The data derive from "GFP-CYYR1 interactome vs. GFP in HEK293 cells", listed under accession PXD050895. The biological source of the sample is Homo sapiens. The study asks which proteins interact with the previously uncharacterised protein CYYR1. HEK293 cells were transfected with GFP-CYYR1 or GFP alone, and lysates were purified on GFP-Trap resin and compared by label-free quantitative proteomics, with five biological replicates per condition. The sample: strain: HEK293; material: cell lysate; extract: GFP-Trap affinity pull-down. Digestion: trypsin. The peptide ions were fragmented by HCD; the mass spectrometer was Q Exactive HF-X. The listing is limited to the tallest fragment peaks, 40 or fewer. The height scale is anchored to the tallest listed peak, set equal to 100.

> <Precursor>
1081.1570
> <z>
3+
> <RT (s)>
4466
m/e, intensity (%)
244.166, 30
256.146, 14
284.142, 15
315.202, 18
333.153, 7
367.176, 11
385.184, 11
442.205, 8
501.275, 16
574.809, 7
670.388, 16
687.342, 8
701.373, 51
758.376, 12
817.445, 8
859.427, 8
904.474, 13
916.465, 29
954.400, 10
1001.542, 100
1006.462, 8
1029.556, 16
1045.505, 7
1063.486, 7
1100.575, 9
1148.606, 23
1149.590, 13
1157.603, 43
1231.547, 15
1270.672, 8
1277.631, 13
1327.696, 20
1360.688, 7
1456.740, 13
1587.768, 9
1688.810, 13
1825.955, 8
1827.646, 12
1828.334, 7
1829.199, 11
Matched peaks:
mz,ion
244.166,y2
315.202,y3
670.388,y7
817.445,y8
1001.542,y10
501.275,y10++
1148.606,y11
574.809,y11++
1231.547,b12
367.176,internal-PWT-H2O
385.184,internal-PWT
Ranking:
1. DAPWTASSSEKAPDMSSSEEFPSFGAQVAPK, probability 90%
Modifications: none | Elemental formula: C141H209N35O51S | Precursor error: -2.0 ppm | Intensity explained: 39% | Bonds covered: 7 of 30 | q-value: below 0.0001 | Taxon: Homo sapiens | Measured neutral mass: 3240.449 Da
Further peaks fit a co-eluting peptide: FGQAATMEGIGAIGGTPPAFNR [z=2] - b3 333.153, y6 701.373, y9 916.465, b10 1006.462, b11 1063.486, y12 1157.603